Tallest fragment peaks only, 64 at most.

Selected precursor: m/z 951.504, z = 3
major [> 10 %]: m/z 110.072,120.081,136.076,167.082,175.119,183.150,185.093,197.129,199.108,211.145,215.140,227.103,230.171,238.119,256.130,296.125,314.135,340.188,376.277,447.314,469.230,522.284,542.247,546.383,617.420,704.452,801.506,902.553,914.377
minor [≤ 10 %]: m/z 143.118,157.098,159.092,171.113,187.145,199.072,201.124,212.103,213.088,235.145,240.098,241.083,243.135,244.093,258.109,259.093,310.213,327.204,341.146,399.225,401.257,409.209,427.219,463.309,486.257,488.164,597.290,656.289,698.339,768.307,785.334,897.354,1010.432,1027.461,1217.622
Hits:
* ITIPESIDNEELPLEEQTPSAVAK[TMT6plex] (confidence 90%)
PTMs: a TMT 6/10/11-plex tag on K24
Chemical formula: C122[13C]4H207N28[15N]O45
Monoisotopic mass: 2851.4905 Da
Explained intensity: 57%
Cleavages seen: 8 of 23
Observed mass: 2851.490 Da
Peak labels: 187.145: a2, 197.129: b2-H2O, 215.140: b2, 230.171: tag ion, 238.119: int(PSA-H2O), 256.130: int(PSA), 296.125: int(PES-H2O), 310.213: b3-H2O, 314.135: int(PES), 340.188: int(IPE), 376.277: y1, 401.257: y6²⁺, 427.219: int(IPES), 447.314: y2, 469.230: int(EELP), 488.164: int(DNEE), 542.247: int(PESID), 546.383: y3, 597.290: int(PLEEQ), 617.420: y4, 656.289: int(PESIDN), 698.339: int(PLEEQT), 704.452: y5, 801.506: y6, 902.553: y7

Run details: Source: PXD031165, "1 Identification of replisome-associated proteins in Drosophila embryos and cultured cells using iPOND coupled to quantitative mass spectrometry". The sample was prepared from Drosophila melanogaster. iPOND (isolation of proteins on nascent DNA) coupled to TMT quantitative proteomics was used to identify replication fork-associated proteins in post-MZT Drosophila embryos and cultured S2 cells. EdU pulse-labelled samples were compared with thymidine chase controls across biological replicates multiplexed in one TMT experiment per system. EdU pulse (about 10 min) or thymidine chase (30 min), formaldehyde fixation, click biotinylation, streptavidin capture; trypsin digestion, TMT10plex labelling, MudPIT LC-MS/MS on Exploris 480 (embryos) or Q Exactive HF (S2 cells), Proteome Discoverer search results. Experimental condition: extract: iPOND streptavidin pull-down of EdU-labelled nascent chromatin; multiplexed conditions: EdU pulse and thymidine chase replicates. The protease used was trypsin. The experiment used HCD for fragmentation.